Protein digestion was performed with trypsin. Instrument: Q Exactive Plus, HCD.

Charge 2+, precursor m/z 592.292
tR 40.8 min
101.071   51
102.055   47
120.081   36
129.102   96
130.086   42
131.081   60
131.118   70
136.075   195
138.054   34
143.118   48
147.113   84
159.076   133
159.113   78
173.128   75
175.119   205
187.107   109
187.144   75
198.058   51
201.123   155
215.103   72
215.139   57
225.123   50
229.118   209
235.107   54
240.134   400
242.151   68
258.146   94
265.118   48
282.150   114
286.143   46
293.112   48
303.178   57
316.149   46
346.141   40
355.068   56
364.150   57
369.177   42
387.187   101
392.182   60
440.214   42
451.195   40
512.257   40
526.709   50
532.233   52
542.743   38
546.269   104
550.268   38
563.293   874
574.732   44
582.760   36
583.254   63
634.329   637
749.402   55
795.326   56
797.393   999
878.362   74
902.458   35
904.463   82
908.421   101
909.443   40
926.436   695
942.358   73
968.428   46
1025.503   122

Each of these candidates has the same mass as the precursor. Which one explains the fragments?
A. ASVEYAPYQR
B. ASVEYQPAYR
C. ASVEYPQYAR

A, namely ASVEYAPYQR. b and y ions that find a matching peak: 10 for A, 8 for B and 8 for C.

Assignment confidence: 99%
Peak labels:
- y(1), 175.119
- y(2), 303.178
- y(4), 563.293
- y(5), 634.329
- y(6), 797.393
- y(7), 926.436
- y(8), 1025.503
- b(2), 159.076
- b(3), 258.146
- b(4), 387.187
- y(4)-17, 546.269
- y(7)-18, 908.421
- b(3)-18, 240.134
- b(4)-18, 369.177
- a(2), 131.081
- int. SV-28, 159.113
- int. SV, 187.107
- int. VE-28, 201.123
- int. VE, 229.118
- int. YA, 235.107
- int. EY-28, 265.118
- int. EY, 293.112
- int. SVE, 316.149
- int. EYA-18, 346.141
- int. EYA, 364.150
- int. VEY, 392.182
- imm Q, 101.071
- imm E, 102.055
- imm Y, 136.075